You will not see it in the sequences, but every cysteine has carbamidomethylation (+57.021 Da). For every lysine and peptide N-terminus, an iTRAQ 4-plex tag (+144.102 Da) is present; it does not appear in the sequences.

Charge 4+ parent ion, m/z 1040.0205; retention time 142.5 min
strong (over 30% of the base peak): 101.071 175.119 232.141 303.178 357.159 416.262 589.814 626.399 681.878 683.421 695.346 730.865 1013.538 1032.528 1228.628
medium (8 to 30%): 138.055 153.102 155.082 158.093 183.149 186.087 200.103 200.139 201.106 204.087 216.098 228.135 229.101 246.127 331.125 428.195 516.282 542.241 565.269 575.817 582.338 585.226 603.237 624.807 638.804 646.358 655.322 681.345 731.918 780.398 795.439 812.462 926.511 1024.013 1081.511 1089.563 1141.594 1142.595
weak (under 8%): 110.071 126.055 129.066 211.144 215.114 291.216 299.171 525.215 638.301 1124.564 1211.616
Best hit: KRS[+79.9663]MEEFLAVQGSSQDLPMQANLSQSNEGPLLAGR
P(correct): 99%
PTMs: phosphorylation on S3 | Formula: C167[13C]6H287N50[15N]2O60PS2 | Calculated mass: 4156.0326 Da | Share of listed intensity explained: 85%
Fragment assignments:
m/z 683.421: y7+
m/z 303.178: y3+
m/z 232.141: y2+
m/z 730.865: b9++
m/z 1228.628: y12+
m/z 357.159: int. PMQ
m/z 1013.538: y10+
m/z 681.878: b9-H3PO4++
m/z 1032.528: b16-H3PO4++
m/z 695.346: b8++
m/z 589.814: b7-H3PO4++
m/z 416.262: y4+
m/z 626.399: y6+
m/z 175.119: y1+
m/z 101.071: Imm-Q
m/z 638.804: b7++
m/z 795.439: y8-NH3+
m/z 229.101: int. PM
m/z 926.511: y9+
m/z 201.106: int. PM-CO
m/z 1081.511: b16++
m/z 646.358: b8-H3PO4++
m/z 565.269: b6++
m/z 216.098: int. SQ
m/z 331.125: int. SQD
m/z 186.087: int. QG
m/z 780.398: b10++
m/z 1142.595: y11+ iso1
m/z 155.082: int. GP
m/z 542.241: int. PMQAN
m/z 1141.594: y11+
m/z 200.139: int. VQ-CO
m/z 812.462: y8+
m/z 655.322: int. PMQANL
m/z 228.135: int. VQ
m/z 516.282: b6-H3PO4++
m/z 428.195: int. PMQA
m/z 200.103: int. QA
m/z 183.149: int. LP-CO
m/z 158.093: y1-NH3+
m/z 299.171: int. AVQ
m/z 211.144: int. LP
m/z 129.066: int. AG
m/z 215.114: y2-NH3+
m/z 1124.564: y11-NH3+

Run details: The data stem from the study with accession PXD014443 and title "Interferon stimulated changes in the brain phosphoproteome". Taxonomy: Mus musculus. Protease for the digest: trypsin. Which instrument? Q Exactive.